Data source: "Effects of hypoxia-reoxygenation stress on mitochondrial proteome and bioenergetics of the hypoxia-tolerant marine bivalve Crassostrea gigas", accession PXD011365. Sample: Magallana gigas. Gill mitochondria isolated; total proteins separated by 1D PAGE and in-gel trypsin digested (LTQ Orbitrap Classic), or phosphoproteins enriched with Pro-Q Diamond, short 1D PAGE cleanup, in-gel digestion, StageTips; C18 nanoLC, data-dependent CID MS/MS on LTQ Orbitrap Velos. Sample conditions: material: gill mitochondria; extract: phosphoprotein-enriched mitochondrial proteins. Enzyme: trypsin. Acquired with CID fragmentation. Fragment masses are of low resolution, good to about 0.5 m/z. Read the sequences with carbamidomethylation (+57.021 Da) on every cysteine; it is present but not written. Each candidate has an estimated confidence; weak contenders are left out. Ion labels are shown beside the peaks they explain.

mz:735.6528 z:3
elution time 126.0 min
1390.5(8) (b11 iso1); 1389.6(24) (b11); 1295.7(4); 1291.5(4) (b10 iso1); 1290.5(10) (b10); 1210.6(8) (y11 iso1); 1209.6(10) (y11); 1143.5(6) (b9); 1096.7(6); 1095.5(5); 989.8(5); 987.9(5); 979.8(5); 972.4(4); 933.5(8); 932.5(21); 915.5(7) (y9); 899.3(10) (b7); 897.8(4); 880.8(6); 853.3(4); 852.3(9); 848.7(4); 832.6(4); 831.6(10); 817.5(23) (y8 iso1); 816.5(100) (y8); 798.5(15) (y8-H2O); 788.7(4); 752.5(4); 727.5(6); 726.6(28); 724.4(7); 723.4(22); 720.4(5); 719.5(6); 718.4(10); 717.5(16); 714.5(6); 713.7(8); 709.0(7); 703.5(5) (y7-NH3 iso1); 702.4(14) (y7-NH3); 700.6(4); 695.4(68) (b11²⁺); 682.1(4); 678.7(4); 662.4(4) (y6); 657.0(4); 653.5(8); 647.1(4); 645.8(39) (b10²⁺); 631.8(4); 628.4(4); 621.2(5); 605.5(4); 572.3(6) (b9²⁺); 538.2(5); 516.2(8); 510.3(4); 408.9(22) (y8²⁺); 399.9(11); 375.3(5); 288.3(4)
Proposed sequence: TGECCCMPFFVPGGTVVMR
Confidence: confident
Alternative assignments: none
Chemical formula: C93H145N25O27S5 | Theoretical neutral mass: 2203.9345 Da | Matched intensity: 55% | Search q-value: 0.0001 | Precursor neutral mass: 2203.937 Da | Stretches of unproven order: T1-M7, P12-G13, G14-R19